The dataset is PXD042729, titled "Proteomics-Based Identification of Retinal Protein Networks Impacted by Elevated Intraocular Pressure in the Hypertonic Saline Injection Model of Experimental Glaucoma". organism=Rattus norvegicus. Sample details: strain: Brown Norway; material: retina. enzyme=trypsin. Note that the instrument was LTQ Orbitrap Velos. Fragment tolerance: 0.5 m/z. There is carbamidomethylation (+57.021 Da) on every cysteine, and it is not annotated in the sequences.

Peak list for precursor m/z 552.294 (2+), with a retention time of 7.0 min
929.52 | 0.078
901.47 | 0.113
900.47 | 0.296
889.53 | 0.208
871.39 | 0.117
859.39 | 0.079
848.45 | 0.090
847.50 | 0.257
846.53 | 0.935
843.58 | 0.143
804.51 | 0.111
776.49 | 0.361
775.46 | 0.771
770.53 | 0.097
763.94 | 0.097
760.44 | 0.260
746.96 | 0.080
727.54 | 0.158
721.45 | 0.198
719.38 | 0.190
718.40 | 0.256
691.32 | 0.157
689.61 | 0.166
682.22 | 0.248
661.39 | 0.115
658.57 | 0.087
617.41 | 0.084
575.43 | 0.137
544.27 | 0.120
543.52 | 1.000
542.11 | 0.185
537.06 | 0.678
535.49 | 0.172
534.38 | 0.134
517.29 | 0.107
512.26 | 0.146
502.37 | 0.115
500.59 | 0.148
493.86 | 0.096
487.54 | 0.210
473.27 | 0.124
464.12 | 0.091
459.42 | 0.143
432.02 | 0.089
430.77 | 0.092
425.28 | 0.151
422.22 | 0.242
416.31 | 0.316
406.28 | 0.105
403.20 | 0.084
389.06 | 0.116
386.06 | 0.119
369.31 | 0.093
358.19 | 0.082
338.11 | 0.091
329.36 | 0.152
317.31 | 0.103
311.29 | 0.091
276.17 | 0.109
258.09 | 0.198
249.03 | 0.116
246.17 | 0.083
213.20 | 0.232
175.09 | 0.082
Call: TGVAGGSSAVAAR (99%)
Formula: C44H78N16O17; Theoretical neutral mass: 1102.5731 Da; Explained intensity: 44%; Backbone bonds with an ion: 10 of 12; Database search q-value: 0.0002; Protein: Similar to RGS9-1 anchor protein (Predicted) (Rgs9bp, A6JAC0); Location: 115-127; Organism: Rattus norvegicus; Neutral mass: 1102.573 Da; Residues whose order the peaks leave open: T1-G2
Labelled peaks:
543.52	parent-H2O^2+
846.53	y(10)
775.46	y(9)
776.49	y(9) isotope
416.31	y(4)
847.50	y(10) isotope
718.40	y(8)
258.09	b(3)
329.36	b(4)
425.28	b(6)-H2O
512.26	b(7)-H2O
473.27	y(11)^2+
661.39	y(7)
317.31	y(3)
311.29	b(4)-H2O
617.41	b(8)
246.17	y(2)
358.19	a(5)
175.09	y(1)
929.52	b(12)